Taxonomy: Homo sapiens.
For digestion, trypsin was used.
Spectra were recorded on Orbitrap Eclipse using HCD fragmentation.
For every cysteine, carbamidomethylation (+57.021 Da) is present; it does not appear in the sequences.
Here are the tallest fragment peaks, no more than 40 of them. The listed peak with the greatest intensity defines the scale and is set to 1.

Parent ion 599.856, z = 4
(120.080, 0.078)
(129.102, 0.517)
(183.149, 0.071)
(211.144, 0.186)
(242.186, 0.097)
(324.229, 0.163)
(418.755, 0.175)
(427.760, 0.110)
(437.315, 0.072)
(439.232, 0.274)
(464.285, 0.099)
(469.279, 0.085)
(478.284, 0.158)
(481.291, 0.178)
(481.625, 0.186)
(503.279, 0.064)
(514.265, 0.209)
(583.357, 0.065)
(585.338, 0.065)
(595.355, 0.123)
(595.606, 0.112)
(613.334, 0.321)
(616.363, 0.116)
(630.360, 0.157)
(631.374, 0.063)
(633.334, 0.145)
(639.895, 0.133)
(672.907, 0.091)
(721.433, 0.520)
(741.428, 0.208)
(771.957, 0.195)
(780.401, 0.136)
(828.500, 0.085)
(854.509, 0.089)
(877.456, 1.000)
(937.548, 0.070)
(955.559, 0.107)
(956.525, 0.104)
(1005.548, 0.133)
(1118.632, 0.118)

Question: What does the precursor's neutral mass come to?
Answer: 2395.395 Da, calculated as (m/z − 1.00728) × 4.

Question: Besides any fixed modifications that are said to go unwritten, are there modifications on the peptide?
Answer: No reportable modification.

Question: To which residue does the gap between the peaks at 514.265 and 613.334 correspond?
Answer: Here the gap is 99.069, a match for valine (V) with its residue mass of 99.068.

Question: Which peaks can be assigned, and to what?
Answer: 120.080 [imm. F]; 183.149 [int(PL-CO)]; 211.144 [int(PL)]; 242.186 [int(KL)]; 324.229 [int(PLI)]; 418.755 [b7-H2O^2]; 427.760 [b7^2]; 437.315 [int(PLIL)]; 439.232 [y8^2]; 469.279 [b8-H2O^2]; 478.284 [b8^2]; 481.291 [y13^3]; 481.625 [y13^3+i]; 503.279 [y9^2]; 514.265 [b4]; 583.357 [b10^2]; 585.338 [a5]; 595.606 [parent-NH3^4]; 613.334 [b5]; 616.363 [y11^2]; 633.334 [y6]; 639.895 [b11^2]; 672.907 [y12^2]; 721.433 [y13^2]; 741.428 [b6]; 771.957 [y14^2]; 780.401 [y7]; 828.500 [y15^2]; 854.509 [b7]; 877.456 [y8]; 937.548 [b8-H2O]; 955.559 [b8]; 1005.548 [y9]; 1118.632 [y10]

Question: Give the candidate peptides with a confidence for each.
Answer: REVEVKLTPLILKPFGNSISR, probability 99%

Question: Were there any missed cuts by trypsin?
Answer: Missed cleavages: 2; C-terminal to R1 and K6.

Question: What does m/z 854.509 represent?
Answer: Assignment for m/z 854.509: b7, i.e. the first 7 residues (REVEVKL), charge 1+.